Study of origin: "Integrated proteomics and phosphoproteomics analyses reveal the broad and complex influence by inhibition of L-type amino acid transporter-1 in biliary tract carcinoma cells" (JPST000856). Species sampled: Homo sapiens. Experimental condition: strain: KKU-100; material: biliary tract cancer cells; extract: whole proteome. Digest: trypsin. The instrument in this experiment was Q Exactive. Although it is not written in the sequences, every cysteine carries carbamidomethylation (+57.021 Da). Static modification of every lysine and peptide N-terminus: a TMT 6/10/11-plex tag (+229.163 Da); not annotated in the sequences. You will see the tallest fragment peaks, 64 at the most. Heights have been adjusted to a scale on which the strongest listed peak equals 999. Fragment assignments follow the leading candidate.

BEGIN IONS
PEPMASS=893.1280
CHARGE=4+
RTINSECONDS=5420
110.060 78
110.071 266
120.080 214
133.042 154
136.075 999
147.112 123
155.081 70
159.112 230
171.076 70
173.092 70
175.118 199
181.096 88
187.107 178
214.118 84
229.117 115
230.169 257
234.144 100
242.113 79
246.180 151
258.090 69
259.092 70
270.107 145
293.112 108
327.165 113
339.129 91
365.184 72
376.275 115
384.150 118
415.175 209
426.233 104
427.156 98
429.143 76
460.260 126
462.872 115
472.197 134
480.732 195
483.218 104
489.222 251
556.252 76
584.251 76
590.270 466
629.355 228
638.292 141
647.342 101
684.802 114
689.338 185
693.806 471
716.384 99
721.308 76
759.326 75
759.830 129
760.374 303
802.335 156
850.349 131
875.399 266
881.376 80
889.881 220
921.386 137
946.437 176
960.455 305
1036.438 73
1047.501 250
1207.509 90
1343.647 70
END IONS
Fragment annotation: 110.071 [Imm-H], 120.080 [Imm-F], 133.042 [Imm-C(cam)], 136.075 [Imm-Y], 155.081 [int GP], 173.092 [int TA], 175.118 [y_1], 230.169 [intact tag], 258.090 [int PC], 259.092 [int EE], 293.112 [int YE], 415.175 [y_3-NH3], 427.156 [int DHSS], 462.872 [b_10+++], 472.197 [y_4-NH3], 480.732 [b_6++], 489.222 [y_4], 590.270 [y_5], 629.355 [b_3], 684.802 [b_10-H2O++], 689.338 [y_6], 693.806 [b_10++], 716.384 [b_4], 759.326 [b_11++], 759.830 [b_11++ iso1], 760.374 [y_7], 875.399 [y_8], 889.881 [b_13++], 946.437 [y_9], 960.455 [b_6], 1207.509 [y_11]
Best match: RQDSEDHSSDMFNYEEYCTAN[+0.9840]AVTGPCR [firm]
Mods: deamidation on N21; Chemical formula: C143[13C]4H218N41[15N]O56S3; Calculated mass: 3568.4769 Da; Error: +1.7 ppm; Bond coverage: 14 of 27; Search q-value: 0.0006; Protein: Kunitz-type protease inhibitor 2 (SPINT2, O43291); Residues: 116-143; Residues the ladder does not order: R1-D3, E5-D6, H7-D10, F12-N13, Y14-Y17, C18-T19, G25-C27